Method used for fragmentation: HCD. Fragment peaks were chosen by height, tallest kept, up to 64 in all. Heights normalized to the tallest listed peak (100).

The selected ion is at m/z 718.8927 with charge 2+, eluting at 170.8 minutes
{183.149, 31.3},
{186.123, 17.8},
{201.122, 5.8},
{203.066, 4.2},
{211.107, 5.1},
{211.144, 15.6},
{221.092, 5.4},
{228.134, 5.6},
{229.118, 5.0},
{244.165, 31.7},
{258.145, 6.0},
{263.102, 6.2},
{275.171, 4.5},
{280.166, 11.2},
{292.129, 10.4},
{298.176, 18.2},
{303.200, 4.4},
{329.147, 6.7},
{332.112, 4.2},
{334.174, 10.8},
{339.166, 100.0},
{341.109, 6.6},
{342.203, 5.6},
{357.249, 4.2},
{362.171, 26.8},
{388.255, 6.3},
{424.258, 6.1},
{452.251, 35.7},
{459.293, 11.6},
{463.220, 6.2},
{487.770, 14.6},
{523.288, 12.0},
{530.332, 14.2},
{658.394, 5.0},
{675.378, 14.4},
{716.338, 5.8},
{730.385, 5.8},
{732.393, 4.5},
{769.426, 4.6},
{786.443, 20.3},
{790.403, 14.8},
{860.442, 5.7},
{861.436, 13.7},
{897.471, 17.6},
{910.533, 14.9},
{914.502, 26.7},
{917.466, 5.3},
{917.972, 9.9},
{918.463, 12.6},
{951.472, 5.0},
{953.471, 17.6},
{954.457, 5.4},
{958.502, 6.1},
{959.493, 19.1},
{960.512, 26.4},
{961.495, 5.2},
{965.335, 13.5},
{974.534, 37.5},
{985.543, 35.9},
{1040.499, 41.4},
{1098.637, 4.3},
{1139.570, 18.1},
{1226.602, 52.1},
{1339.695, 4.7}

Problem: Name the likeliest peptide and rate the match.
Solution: {"[-17.0265]-QVQLAQQQAALQK": "99%"}

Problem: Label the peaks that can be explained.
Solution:
211.107  b2
258.145  y2-NH3
275.171  y2
339.166  b3
388.255  y3
424.258  a4
452.251  b4
459.293  y4
523.288  b5
530.332  y5
658.394  y6
769.426  y7-NH3
786.443  y7
897.471  y8-NH3
914.502  y8
985.543  y9
1098.637  y10

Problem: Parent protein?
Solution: Golgi resident protein GCP60 (ACBD3, Q9H3P7), residues 294 to 306.

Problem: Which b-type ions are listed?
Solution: b2, b3, b4 and b5.